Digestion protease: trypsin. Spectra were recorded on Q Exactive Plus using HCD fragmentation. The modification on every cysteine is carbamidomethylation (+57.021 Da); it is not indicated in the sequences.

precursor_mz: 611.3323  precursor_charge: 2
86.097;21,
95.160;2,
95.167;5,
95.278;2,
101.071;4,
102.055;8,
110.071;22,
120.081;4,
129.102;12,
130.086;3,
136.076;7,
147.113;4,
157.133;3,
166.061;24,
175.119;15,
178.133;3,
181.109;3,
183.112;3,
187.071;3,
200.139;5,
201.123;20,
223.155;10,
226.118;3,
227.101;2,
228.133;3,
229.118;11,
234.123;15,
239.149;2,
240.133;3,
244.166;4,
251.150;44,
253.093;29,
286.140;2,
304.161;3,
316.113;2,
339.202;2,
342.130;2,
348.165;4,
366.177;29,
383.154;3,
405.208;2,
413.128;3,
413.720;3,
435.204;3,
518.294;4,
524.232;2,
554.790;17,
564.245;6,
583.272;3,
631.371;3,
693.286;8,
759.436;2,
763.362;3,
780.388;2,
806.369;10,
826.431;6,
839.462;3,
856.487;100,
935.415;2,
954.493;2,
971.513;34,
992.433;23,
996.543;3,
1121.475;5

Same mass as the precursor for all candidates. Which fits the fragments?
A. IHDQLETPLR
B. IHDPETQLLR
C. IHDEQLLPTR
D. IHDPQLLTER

IHDPQLLTER, choice D.

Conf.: firm, 99%
Assignments:
175.119 y1
304.161 y2
405.208 y3
518.294 y4
631.371 y5
759.436 y6
856.487 y7
971.513 y8
554.790 y9++
251.150 b2
366.177 b3
839.462 y7-NH3
954.493 y8-NH3
348.165 b3-H2O
223.155 a2
226.118 int(PQ)
253.093 int(HD)
339.202 int(PQL)
86.097 imm(L/I)
101.071 imm(Q)
102.055 imm(E)
110.071 imm(H)
Further peaks fit a co-eluting peptide: VEGELEEMER/2 at m/z 610.78, with b2 229.118, b3 286.140, y3 435.204, y4 564.245, y5 693.286, y6 806.369, y7 935.415, y8 992.433, y9 1121.475